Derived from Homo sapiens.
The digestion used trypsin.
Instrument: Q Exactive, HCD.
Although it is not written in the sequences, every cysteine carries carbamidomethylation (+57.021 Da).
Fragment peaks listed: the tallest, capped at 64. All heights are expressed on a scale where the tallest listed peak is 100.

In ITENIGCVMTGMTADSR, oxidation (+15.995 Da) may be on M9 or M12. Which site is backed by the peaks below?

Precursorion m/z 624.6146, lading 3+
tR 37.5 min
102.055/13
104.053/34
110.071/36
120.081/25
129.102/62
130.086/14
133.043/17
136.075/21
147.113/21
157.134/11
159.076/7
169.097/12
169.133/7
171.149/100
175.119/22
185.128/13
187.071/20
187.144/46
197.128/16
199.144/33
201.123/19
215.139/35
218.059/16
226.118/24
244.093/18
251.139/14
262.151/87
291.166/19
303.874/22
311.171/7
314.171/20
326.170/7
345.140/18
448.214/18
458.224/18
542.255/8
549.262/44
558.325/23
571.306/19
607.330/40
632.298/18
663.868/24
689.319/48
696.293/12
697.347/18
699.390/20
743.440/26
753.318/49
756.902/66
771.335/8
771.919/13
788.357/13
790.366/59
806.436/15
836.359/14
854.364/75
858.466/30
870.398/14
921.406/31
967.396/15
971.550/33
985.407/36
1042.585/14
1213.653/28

Compatible with y6+ at 696.293, y7+ at 753.318 and y8+ at 854.364: M12. Not compatible: M9. The modification is located at M12, i.e. ITENIGCVMTGM(ox)TADSR.

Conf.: secure
Ion assignments: 102.055 (imm(E)) | 104.053 (imm(M)) | 133.043 (imm(C(cam))) | 175.119 (y1+) | 187.144 (a2+) | 197.128 (b2-H2O+) | 215.139 (b2+) | 262.151 (y2+) | 326.170 (b3-H2O+) | 345.140 (int TEN) | 448.214 (y4+) | 458.224 (b4+) | 549.262 (y5+) | 571.306 (b5+) | 632.298 (y6-CH4SO+) | 689.319 (y7-CH4SO+) | 696.293 (y6+) | 753.318 (y7+) | 771.335 (b7-NH3+) | 788.357 (b7+) | 790.366 (y8-CH4SO+) | 836.359 (y8-H2O+) | 854.364 (y8+) | 870.398 (b8-NH3+) | 921.406 (y9-CH4SO+) | 967.396 (y9-H2O+) | 985.407 (y9+)